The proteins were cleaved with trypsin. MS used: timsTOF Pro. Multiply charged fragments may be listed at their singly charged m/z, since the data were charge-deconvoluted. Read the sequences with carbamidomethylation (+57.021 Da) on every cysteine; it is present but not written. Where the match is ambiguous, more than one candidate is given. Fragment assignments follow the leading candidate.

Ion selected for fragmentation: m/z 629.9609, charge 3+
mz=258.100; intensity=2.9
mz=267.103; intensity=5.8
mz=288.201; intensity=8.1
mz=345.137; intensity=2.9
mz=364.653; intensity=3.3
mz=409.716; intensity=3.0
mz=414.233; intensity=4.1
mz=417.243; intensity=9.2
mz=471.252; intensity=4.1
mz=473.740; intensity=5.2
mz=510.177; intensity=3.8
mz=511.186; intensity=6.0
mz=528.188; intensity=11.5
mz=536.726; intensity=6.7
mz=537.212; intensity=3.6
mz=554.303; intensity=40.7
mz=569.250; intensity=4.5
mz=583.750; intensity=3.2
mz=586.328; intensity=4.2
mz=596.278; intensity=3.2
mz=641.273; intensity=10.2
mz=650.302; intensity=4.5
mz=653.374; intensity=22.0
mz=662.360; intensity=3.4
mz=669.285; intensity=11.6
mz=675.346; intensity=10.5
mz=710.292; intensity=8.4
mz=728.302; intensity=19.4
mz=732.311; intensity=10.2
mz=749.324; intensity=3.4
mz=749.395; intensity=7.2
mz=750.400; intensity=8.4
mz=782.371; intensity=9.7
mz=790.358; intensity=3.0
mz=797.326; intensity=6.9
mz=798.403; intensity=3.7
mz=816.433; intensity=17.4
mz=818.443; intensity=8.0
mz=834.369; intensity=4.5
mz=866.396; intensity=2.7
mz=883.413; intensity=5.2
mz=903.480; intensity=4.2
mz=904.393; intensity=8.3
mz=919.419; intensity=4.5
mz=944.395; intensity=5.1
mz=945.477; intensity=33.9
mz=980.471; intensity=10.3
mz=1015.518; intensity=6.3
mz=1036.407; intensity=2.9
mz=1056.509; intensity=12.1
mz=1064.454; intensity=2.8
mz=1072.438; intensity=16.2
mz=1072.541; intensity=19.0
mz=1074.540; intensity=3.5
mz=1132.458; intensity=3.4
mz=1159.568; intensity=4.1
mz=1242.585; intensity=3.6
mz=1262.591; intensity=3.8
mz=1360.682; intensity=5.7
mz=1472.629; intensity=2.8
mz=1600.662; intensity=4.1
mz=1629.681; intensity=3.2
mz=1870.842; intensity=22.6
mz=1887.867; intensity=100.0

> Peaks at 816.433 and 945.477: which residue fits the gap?
The gap equals 129.044 and corresponds to glutamate (E), which has a residue mass of 129.043.

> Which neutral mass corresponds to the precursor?
1886.861 Da [(m/z − 1.00728) × 3].

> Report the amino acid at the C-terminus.
It is arginine (R).

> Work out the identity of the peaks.
y2	288.201
internal SQE	345.137
b6²⁺	364.653
y3	417.243
b4-H2O	510.177
b4	528.188
b9²⁺	536.726
y4	554.303
b5	641.273
y5	653.374
b6-H2O	710.292
b6	728.302
b7-H2O	797.326
y6	816.433
y7	945.477
y8-NH3	1056.509
b9	1072.438
y11	1360.682
b13	1600.662
parent	1887.867

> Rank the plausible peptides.
HECTLSSQEYVHELR
How sure: high, 99%

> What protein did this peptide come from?
Protein diaphanous homolog 2 (DIAPH2, O60879), residues 157 to 171.

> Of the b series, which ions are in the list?
b4, b5, b6, b9 and b13.

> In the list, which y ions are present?
y2, y3, y4, y5, y6, y7 and y11.